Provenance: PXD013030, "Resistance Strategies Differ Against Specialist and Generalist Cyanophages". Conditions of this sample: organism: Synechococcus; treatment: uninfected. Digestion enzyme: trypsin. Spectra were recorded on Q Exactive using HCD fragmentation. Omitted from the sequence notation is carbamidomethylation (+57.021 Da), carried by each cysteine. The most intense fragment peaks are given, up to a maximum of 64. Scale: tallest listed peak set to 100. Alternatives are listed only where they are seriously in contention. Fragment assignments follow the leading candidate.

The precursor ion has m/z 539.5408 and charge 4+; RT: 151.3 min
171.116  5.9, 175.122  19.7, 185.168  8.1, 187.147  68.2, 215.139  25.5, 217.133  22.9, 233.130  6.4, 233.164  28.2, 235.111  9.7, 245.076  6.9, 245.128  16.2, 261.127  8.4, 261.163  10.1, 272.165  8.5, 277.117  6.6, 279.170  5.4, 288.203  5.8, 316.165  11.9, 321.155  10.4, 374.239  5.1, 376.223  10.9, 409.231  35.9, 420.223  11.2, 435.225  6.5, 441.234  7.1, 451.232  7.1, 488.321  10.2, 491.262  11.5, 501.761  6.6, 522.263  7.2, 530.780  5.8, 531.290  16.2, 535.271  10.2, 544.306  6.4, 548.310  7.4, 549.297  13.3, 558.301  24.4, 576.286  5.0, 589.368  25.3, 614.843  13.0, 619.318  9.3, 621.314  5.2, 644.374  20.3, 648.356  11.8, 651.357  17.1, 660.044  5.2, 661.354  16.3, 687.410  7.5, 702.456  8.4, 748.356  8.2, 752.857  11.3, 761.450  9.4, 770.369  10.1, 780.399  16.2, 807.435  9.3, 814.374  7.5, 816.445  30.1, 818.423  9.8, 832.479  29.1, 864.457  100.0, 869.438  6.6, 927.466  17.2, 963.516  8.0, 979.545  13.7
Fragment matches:
m/z 175.122: y(1)
m/z 409.231: y(3)
m/z 651.357: y(5)
m/z 780.399: y(6)
m/z 927.466: y(7)
m/z 215.139: b(2)
m/z 558.301: b(11)(2+)
m/z 614.843: b(12)(2+)
m/z 261.127: y(4)-17(2+)
m/z 619.318: y(10)-18(2+)
m/z 549.297: b(11)-18(2+)
Matches: {"LTGLHAHIGSQIFELEPHR": 0.90}
Precursor mass error: +0.3 ppm; Matched intensity: 22%; Cleavages seen: 7 of 18